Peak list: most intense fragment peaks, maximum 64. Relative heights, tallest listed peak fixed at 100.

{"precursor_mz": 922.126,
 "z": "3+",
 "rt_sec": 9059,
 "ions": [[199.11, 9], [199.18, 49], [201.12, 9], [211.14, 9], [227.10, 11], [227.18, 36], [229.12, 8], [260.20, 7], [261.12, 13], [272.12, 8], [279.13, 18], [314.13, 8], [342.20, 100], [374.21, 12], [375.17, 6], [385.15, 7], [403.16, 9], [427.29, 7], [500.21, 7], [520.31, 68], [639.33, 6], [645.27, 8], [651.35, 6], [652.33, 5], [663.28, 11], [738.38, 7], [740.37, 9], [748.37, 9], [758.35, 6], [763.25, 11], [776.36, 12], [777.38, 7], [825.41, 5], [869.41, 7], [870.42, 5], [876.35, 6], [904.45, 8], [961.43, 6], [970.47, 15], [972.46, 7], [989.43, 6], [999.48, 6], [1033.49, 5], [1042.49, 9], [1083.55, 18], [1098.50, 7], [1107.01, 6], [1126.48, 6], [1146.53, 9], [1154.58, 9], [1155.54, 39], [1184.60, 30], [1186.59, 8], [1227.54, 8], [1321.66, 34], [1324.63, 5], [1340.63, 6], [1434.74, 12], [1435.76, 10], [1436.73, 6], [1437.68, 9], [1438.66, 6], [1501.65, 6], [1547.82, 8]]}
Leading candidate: LLDLPESSC(cam)SDLLHTLTETGYLMR
Probability correct: 99%
Mods: carbamidomethylation on C9; Calculated mass: 2763.3459 Da; Intensity explained: 55%; Residues whose order the peaks leave open: S7-D11, G20-R24
Interpreted peaks:
| m/z | ion |
|---|---|
| 342.20 | b3 |
| 199.18 | a2 |
| 1155.54 | y20++ |
| 227.18 | b2 |
| 1321.66 | y11 |
| 1184.60 | y10 |
| 1083.55 | y9 |
| 970.47 | y8 |
| 1434.74 | y12 |
| 227.10 | internal-PE |
| 1146.53 | y20-H2O++ |
| 740.37 | y6 |
| 1042.49 | y18++ |
| 211.14 | internal-LP |
| 199.11 | internal-PE-CO |
| 201.12 | internal-LD-CO |
| 229.12 | internal-LD |
| 314.13 | internal-PES |
| 1547.82 | y13 |
| 1098.50 | y19-NH3++ |
| 869.41 | y7 |
| 1107.01 | y19++ |
| 639.33 | y5 |
| 1033.49 | y18-H2O++ |
| 652.33 | y11-H2O++ |

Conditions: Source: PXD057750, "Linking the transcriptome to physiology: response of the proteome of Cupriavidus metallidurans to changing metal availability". The sample analysed here came from Cupriavidus metallidurans CH34. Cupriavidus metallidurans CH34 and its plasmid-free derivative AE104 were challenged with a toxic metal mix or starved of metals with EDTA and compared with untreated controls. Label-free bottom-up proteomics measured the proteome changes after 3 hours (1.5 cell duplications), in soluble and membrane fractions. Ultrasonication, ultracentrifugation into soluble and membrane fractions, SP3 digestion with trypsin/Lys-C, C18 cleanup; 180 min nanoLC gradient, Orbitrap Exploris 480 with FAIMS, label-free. The sample: medium: Tris-buffered mineral salt medium with sodium gluconate. Enzymatic digestion was performed using trypsin. The measurements used Orbitrap Exploris 480 as the mass spectrometer and HCD for fragmentation.